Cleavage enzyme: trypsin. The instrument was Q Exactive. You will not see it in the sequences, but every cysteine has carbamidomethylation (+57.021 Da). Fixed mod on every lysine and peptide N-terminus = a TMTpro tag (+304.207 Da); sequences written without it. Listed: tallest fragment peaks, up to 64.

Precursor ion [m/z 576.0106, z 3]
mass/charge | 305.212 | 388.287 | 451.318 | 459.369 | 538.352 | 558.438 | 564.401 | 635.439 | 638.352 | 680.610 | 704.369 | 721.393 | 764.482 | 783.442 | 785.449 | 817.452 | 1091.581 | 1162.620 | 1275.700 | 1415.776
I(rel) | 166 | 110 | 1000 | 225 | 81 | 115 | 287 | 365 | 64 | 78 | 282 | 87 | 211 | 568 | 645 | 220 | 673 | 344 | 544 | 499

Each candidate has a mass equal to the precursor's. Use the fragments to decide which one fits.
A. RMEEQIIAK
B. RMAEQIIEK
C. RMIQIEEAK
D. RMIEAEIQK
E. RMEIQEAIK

Pick E, RMEIQEAIK.

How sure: near certain
Ions assigned: {"305.212": "cleaved tag", "451.318": "y1", "564.401": "y2", "635.439": "y3", "638.352": "b8 2+", "704.369": "b3-NH3", "721.393": "b3", "764.482": "y4", "817.452": "b4-NH3", "1091.581": "b6", "1162.620": "b7", "1275.700": "b8"}